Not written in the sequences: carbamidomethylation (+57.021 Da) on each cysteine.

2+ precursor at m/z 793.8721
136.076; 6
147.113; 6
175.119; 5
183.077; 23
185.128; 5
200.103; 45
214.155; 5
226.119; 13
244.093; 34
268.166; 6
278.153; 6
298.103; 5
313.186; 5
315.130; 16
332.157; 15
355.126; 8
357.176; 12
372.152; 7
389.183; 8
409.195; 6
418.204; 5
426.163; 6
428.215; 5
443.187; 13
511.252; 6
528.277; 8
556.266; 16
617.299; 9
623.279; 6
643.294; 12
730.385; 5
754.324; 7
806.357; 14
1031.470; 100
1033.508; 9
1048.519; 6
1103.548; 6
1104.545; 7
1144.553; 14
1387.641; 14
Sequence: AQDQLPQYSFMMK
How sure: 0.99
PTMs: none; Monoisotopic mass: 1585.7269 Da; Matched intensity: 74%; Bonds covered: 9 of 12; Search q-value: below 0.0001; Precursor neutral mass: 1585.730 Da; Order taken from the database: A1-Q2, L5-Q7
Assignments: y1 at 147.113; y2 at 278.153; y3 at 409.195; y5 at 643.294; y6 at 806.357; y9 at 1144.553; y11 at 1387.641; b2 at 200.103; b3 at 315.130; b4 at 443.187; b9 at 1031.470; b2-NH3 at 183.077; b3-NH3 at 298.103; b4-NH3 at 426.163; internal PQ at 226.119; internal QD at 244.093; internal DQL at 357.176; internal QDQ at 372.152; internal PQY at 389.183; internal PQYSF at 623.279; internal PQYSFM at 754.324; imm. Y at 136.076
Likely also present: QIGAHGGADAVALIASSQIAQNER (3+, m/z 793.08): y1 at 175.119; y3 at 418.204; y5 at 617.299; y6 at 730.385; b12 at 1048.519; y10 at 1103.548

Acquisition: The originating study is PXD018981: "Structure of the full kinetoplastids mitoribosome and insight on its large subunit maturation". The study's record names Leishmania tarentolae and Trypanosoma cruzi cruzi. Enzymatic digestion was performed using trypsin. Measured on Q Exactive.